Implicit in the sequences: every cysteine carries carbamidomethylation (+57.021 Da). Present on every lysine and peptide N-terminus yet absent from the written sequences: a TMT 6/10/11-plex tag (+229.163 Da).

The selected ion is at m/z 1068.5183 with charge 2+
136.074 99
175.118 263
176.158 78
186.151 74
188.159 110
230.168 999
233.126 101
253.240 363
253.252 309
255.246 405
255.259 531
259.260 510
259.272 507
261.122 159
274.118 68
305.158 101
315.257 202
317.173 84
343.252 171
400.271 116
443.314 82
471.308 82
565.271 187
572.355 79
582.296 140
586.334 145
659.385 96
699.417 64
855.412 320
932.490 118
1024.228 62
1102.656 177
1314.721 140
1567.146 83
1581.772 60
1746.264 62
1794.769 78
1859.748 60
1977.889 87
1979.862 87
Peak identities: 136.074 -> Imm-Y, 175.118 -> y1, 230.168 -> cleaved tag, 305.158 -> y2-NH3, 315.257 -> a1, 343.252 -> b1, 400.271 -> b2, 443.314 -> a3, 471.308 -> b3, 565.271 -> y4-NH3, 572.355 -> b4, 582.296 -> y4, 659.385 -> b5, 855.412 -> y6, 932.490 -> b7
Ranking:
#1 LGATSWSYADCLPYFR 0.99
PTMs: only the fixed ones
Precursor error: -6.0 ppm
Cleavages seen: 9 of 15
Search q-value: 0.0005
Protein match: Choline dehydrogenase (MGAL_10B004822, A0A8B6FLW8)
Protein positions: 342-357
Organism: Mytilus galloprovincialis
Precursor neutral mass: 2135.022 Da
Probably mixed in: LNEICVSTSDSVKPDTPLLFSGLVR (3+, m/z 1069.25): 586.334 -> b3, 699.417 -> b4, 1102.656 -> y10, 1314.721 -> y12

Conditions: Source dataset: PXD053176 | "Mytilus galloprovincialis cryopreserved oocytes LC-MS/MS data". Material from Mytilus galloprovincialis was analysed. Conditions of this sample: material: oocytes; multiplexed conditions: seawater control, DMSO 1.5 M, ethylene glycol 1.5 M, each cryoprotectant with flash freezing or monitored slow freezing; fraction: 7. Cleaved with trypsin. MS/MS acquired on LTQ Orbitrap Elite.